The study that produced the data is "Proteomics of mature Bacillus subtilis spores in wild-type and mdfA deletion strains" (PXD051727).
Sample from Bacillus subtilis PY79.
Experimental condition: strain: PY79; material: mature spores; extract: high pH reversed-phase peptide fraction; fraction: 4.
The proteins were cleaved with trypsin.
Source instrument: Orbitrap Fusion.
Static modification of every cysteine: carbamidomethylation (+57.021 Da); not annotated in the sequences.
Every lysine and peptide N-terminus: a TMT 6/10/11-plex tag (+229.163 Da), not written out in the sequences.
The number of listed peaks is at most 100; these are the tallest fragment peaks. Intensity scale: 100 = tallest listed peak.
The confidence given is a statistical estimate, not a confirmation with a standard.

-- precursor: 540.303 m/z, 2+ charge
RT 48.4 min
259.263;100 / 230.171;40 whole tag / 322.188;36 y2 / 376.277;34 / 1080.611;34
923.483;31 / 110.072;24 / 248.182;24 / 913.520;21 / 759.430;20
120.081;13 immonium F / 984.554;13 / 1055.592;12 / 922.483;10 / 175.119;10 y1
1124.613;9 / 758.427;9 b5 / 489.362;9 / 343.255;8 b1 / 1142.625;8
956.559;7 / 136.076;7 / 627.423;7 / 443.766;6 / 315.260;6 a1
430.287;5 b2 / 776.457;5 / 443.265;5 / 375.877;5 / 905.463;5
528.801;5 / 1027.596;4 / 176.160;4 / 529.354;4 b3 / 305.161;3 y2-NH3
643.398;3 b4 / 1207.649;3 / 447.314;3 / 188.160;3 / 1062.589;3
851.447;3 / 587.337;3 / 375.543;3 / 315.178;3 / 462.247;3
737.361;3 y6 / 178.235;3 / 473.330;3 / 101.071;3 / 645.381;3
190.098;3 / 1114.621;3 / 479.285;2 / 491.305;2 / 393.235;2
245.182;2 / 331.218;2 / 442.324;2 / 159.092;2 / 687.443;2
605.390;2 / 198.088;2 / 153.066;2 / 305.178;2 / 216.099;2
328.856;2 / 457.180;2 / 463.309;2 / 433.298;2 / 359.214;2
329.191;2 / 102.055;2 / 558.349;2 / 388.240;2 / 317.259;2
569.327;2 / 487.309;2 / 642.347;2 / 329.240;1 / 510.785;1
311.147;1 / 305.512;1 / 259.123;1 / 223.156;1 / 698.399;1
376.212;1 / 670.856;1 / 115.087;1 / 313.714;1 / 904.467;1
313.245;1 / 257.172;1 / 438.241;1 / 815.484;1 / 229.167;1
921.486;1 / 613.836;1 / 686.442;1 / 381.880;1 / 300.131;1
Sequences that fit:
#1 ISVNDFR | 0.90
PTMs: only the fixed ones
Calculated mass: 1078.5974 Da
Bonds covered: 6 of 6
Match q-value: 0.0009
From protein: Elongation factor P (efp, P49778)
Location: 2-8
Measured neutral mass: 1078.591 Da